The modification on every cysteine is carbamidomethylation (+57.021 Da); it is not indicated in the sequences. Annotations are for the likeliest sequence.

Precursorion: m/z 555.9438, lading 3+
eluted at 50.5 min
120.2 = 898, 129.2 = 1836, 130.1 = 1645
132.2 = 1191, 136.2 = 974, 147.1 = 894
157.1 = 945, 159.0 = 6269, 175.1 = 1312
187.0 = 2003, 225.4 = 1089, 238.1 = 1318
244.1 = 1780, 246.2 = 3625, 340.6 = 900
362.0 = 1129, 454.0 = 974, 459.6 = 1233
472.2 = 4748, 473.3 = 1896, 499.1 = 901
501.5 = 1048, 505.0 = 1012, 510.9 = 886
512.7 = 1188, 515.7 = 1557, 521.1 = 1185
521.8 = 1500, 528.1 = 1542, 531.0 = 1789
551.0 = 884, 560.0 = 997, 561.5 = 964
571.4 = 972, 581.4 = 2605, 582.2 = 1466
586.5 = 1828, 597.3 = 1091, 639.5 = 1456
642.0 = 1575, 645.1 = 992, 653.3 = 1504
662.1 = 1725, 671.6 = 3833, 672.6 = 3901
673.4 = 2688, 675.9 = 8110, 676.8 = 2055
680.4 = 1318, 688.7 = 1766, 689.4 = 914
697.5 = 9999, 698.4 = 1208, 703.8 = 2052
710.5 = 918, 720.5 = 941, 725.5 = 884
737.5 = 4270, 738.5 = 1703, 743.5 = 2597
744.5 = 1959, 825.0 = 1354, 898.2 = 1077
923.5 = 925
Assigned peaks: 472.2 is y4; 571.4 is y5 +V; 672.6 is y6 +T; 743.5 is y7 +A; 581.4 is b6; 680.4 is b7 +V; 737.5 is b8 +G; 923.5 is b9 +W; 725.5 is y7-H2O; 159.0 is immonium W; 473.3 is y4 iso1; 738.5 is b8 iso1
Assignment: HSGAPMVGWATVPAER (confidence 99%)
PTMs: none
Formula: C73H112N22O21S
Monoisotopic mass: 1664.8093 Da
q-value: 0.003
Taxon: Methylorubrum extorquens

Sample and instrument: This one is from Methylorubrum extorquens PA1. Sample details: strain: PA1; material: bacterial cells; setting: in planta (Arabidopsis thaliana phyllosphere). The proteins had been digested by trypsin. Fragmentation: HCD; instrument: Orbitrap Fusion. Fragment masses are of low resolution, good to about 0.5 m/z.